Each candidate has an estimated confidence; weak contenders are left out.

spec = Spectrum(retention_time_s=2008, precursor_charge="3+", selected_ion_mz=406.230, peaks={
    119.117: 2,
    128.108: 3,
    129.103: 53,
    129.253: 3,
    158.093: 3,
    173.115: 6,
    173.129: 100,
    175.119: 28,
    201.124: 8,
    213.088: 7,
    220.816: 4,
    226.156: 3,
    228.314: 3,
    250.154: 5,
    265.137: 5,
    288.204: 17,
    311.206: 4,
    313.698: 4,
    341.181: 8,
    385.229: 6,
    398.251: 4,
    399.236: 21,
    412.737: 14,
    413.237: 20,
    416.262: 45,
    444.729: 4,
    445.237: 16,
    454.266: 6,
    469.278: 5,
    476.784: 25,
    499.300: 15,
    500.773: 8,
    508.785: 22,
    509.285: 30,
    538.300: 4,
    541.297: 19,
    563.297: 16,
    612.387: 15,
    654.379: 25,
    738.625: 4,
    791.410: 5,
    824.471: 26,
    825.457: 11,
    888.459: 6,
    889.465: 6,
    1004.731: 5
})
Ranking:
1) SLKPDLM[Oxidation]QLR | 0.99
Backbone bonds with an ion: 8 of 9 | Protein's organism: Homo sapiens | Precursor neutral mass: 1215.668 Da | Order not fixed by the main ion series: S1-L2
Labelled peaks: {"y1-NH3": 158.093, "a2": 173.129, "y1": 175.119, "b2": 201.124, "int PD": 213.088, "int KP": 226.156, "y2": 288.204, "b3-H2O": 311.206, "int KPD": 341.181, "y3-H2O": 398.251, "y3-NH3": 399.236, "y7-CH4SO^2": 412.737, "y3": 416.262, "y7^2": 444.729, "int LKPD": 454.266, "y8-CH4SO^2": 476.784, "y4-CH4SO": 499.300, "y8^2": 508.785, "b5": 541.297, "y4": 563.297, "y5-CH4SO": 612.387, "b6": 654.379, "y6": 791.410, "y7": 888.459, "y7 13C": 889.465}

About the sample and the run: The sample was taken from Homo sapiens. Fragmentation mode: HCD.